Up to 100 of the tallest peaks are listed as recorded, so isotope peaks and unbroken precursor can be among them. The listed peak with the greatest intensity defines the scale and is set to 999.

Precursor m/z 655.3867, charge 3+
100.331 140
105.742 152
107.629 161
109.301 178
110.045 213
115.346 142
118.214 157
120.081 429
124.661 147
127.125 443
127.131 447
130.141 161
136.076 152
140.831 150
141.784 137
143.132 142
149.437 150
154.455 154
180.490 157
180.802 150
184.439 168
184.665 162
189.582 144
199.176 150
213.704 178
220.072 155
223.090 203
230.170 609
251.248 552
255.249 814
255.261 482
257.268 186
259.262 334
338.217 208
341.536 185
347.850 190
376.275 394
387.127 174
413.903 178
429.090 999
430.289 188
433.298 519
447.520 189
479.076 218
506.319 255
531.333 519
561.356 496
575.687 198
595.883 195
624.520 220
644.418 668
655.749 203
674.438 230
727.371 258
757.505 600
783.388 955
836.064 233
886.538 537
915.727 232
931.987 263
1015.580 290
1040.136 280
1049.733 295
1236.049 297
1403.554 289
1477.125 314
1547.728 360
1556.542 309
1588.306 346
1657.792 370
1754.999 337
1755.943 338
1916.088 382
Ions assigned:
644.418  b4
230.170  cleaved tag
757.505  b5
886.538  b6
433.298  y2
531.333  b3
561.356  y3
127.131  tag reporter
127.125  tag reporter
120.081  Imm-F
376.275  y1
1015.580  b7
674.438  y4
430.289  b2
130.141  tag reporter
Top candidate: [TMT6plex]-ISTLLEEQFLQGK[TMT6plex] [99%]
Formula: C84[13C]8H152N18[15N]2O26
Precursor mass error: -0.7 ppm
Intensity explained: 30%
Cleavages seen: 10 of 12
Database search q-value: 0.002
Species: Cyprinodon variegatus
Observed mass: 1963.138 Da
Residues whose order the peaks leave open: I1-S2, Q8-F9

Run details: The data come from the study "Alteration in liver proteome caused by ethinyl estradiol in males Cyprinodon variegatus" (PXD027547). Species sampled: Cyprinodon variegatus. Conditions of this sample: run type: fraction series; material: liver; sex: male; TMT mix: 5 ethinyl estradiol 100 ng/L pools and 5 solvent control (DMSO) pools; time: 7 days exposure. Proteolysis: trypsin. Instrument | LTQ Orbitrap Elite.